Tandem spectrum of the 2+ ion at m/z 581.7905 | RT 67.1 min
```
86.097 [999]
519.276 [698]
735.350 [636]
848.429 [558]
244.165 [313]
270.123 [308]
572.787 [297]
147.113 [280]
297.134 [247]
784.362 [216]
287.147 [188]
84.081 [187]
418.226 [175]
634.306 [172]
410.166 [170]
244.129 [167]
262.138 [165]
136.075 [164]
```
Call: QWITDTGVDK
ID confidence: 99%
Close rivals: none
Modified residues: none
Formula: C51H79N13O18
Theoretical neutral mass: 1161.5666 Da
Precursor mass error: -0.1 ppm
Backbone bonds with an ion: 7 of 9
Neutral mass: 1161.566 Da
Identified fragments:
147.113: y1
262.138: y2
418.226: y4
519.276: y5
634.306: y6
735.350: y7
848.429: y8
244.129: y2-H2O
297.134: b2-H2O
784.362: b7-H2O
287.147: a2
572.787: prec-H2O++
84.081: imm K-NH3
86.097: imm L/I

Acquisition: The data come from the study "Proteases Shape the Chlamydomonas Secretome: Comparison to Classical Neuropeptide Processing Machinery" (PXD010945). The sample was sourced from Chlamydomonas reinhardtii. Digest: trypsin. Tandem mass spectra were obtained on Orbitrap Fusion.